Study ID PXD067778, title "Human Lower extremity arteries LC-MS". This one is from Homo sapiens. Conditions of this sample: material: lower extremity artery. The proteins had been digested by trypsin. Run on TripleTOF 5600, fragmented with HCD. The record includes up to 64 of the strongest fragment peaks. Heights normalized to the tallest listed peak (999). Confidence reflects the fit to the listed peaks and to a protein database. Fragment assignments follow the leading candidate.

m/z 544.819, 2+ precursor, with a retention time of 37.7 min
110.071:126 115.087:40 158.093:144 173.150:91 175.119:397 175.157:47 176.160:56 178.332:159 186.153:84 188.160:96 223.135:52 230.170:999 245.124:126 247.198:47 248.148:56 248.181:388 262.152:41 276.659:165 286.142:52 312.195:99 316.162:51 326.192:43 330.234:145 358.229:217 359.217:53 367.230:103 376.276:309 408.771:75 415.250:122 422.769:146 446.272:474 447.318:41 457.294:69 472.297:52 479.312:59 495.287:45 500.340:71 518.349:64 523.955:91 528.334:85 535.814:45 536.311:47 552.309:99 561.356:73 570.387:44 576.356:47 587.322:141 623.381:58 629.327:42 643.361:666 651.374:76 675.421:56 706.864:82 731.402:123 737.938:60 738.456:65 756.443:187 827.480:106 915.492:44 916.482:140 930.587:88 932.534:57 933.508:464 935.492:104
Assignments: {"175.119": "y1 +R", "262.152": "y2 +S", "446.272": "y4 +LA", "731.402": "y7 +GID", "358.229": "b1 +(+229.16)-Q", "415.250": "b2 +G", "528.334": "b3 +I", "643.361": "b4 +D", "756.443": "b5 +L", "827.480": "b6 +A", "158.093": "y1-NH3", "245.124": "y2-NH3", "316.162": "y3-NH3", "330.234": "a1", "500.340": "a3", "535.814": "parent-H2O²⁺", "286.142": "internal GID", "230.170": "intact tag", "536.311": "parent-H2O²⁺ isotope"}
Proposed peptide: (+229.16)-QGIDLASR
Reliability: 99%
Mods: a TMT 6/10/11-plex tag on the N-terminus
Calculated mass: 1087.6189 Da
Matched intensity: 48%
Backbone bonds with an ion: 7 of 7
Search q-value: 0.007
Source protein: Titin (TTN, Q8WZ42)
Observed mass: 1087.623 Da
Order not fixed by the main ion series: none